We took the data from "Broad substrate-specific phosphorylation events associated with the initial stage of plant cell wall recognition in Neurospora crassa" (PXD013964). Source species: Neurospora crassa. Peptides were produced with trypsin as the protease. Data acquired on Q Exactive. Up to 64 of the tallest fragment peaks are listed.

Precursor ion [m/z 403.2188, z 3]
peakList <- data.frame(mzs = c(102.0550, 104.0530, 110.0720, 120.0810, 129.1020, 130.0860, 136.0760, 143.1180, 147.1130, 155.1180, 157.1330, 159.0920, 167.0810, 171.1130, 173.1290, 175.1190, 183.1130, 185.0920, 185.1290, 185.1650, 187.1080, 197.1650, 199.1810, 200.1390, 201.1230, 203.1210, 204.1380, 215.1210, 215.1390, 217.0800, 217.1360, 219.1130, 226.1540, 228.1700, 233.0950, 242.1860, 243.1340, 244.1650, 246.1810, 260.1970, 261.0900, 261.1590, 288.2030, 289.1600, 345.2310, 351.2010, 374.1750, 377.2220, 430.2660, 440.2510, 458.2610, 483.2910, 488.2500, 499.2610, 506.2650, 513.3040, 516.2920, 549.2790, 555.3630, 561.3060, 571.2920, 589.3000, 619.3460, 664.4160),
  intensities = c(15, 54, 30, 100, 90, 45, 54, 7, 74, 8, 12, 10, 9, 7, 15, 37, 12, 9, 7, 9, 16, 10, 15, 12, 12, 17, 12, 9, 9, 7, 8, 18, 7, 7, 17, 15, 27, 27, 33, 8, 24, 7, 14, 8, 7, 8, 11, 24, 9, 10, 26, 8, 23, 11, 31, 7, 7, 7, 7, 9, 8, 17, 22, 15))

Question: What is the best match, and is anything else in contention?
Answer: KLSEMLEMVK
How sure: 99%

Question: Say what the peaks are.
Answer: Imm-E 102.0550, Imm-M 104.0530, y1-H2O 129.1020, y1-NH3 130.0860, y1 147.1130, y2-H2O 228.1700, b2 242.1860, y2 246.1810, internal EML 374.1750, y3 377.2220, a4 430.2660, b4-H2O 440.2510, b4 458.2610, y4-H2O 488.2500, y4 506.2650, a5 561.3060, b5-H2O 571.2920, b5 589.3000, y5 619.3460

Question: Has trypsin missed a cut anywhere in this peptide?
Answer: missed=1; after K1.